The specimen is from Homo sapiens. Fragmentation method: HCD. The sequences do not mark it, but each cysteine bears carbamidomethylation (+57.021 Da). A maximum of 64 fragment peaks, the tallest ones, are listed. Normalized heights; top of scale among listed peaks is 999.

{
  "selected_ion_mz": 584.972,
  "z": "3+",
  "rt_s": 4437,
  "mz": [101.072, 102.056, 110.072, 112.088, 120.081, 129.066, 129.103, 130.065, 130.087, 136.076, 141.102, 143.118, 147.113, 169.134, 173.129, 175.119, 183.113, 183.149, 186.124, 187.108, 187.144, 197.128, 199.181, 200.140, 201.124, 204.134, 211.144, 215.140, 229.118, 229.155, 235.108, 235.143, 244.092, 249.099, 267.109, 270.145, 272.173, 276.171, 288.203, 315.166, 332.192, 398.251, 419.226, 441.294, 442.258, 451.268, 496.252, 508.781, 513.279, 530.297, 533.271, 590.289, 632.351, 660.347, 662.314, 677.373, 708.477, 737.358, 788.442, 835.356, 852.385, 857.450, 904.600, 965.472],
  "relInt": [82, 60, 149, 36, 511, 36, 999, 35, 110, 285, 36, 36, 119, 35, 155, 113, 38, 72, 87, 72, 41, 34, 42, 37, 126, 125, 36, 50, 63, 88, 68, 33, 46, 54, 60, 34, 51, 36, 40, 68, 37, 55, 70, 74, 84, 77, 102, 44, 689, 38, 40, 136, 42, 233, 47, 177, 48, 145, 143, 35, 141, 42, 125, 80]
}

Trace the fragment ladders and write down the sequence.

The precursor ion (m/z 584.972, charge 3+) has a neutral mass of 1751.894 Da.

y series, reading in from the C-terminus, initial value water plus a proton (19.018):
y1 147.113: +128.095 = K
y2 204.134: +57.021 = G
y3 332.192: +128.058 = Q
y4 419.226: +87.034 = S
y5 533.271: +114.045 = N
y6 590.289: +57.018 = G
y7 737.358: +147.069 = F
y8 852.385: +115.027 = D
y9 965.472: +113.087 = L/I
From the final y ion to the full peptide (MH+): 787.43 = residues not identified by this step

b series read N-terminus first; origin at a proton (1.007):
b? 398.251: +397.244 = residues not identified by this step
b? 513.279: +115.028 = D
b? 660.347: +147.068 = F
b? 788.442: +128.095 = K

So far the sequence reads [397.244]DFKLDFGNSQGK, with masses in place of the unread parts. Leu and Ile weigh the same, so both are written L.

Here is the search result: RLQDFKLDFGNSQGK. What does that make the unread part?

The gap of 397.244 is RLQ, calculated 397.244.
Peptide mass: 1751.895 Da (calculated).

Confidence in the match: very strong, 99%
Labelled peaks: 147.113 -> y1, 204.134 -> y2, 332.192 -> y3, 419.226 -> y4, 533.271 -> y5, 590.289 -> y6, 737.358 -> y7, 852.385 -> y8, 965.472 -> y9, 398.251 -> b3, 513.279 -> b4, 660.347 -> b5, 788.442 -> b6, 451.268 -> b7²⁺, 508.781 -> b8²⁺, 129.103 -> y1-H2O, 130.087 -> y1-NH3, 186.124 -> y2-H2O, 187.108 -> y2-NH3, 315.166 -> y3-NH3, 835.356 -> y8-NH3, 496.252 -> b4-NH3, 442.258 -> b7-H2O²⁺, 632.351 -> a5, 201.124 -> internal LD-CO, 229.118 -> internal LD, 244.092 -> internal QD, 276.171 -> internal FK, 101.072 -> imm Q, 112.088 -> imm R-NH3, 120.081 -> imm F